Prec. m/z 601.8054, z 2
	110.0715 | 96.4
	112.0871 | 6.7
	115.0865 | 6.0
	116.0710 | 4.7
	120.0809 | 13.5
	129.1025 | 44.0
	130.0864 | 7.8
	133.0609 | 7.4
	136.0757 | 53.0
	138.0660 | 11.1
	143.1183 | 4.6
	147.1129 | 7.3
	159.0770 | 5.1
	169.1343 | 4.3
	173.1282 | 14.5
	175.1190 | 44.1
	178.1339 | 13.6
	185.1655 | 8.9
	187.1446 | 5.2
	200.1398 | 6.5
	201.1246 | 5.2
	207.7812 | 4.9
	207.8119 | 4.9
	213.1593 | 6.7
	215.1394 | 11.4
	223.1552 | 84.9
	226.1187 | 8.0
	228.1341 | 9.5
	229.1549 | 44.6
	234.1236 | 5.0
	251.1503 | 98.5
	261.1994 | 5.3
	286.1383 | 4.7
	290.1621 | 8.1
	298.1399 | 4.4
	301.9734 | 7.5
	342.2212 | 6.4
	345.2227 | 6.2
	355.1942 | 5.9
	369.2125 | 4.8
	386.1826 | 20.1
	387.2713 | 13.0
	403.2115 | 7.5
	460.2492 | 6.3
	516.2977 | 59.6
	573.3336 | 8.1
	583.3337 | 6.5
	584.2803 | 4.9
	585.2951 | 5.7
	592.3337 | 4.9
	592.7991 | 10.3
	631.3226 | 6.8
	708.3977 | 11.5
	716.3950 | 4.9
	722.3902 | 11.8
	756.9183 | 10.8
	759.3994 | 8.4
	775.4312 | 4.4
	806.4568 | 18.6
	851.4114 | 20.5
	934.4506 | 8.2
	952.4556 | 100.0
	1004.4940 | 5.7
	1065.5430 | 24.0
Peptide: HLTGYDLPMR
Confidence in the match: 99%
Mods: none
Bonds covered: 7 of 9
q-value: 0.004
Measured neutral mass: 1201.596 Da
Termini: one end was not made by the enzyme
Fragment assignments:
ion	m/z
immonium H	110.0715
immonium R-NH3	112.0871
immonium Y	136.0757
int(TG)	159.0770
y_1	175.1190
int(LT-CO)	187.1446
int(LT)	215.1394
a_2	223.1552
b_2	251.1503
y_3-NH3	386.1826
y_3	403.2115
y_4	516.2977
precursor-H2O++	592.7991
y_5	631.3226
y_7	851.4114
y_8-H2O	934.4506
y_8	952.4556
y_9	1065.5430

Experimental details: Proteins were subjected to digestion with trypsin. The measurements used Q Exactive as the mass spectrometer and HCD for fragmentation.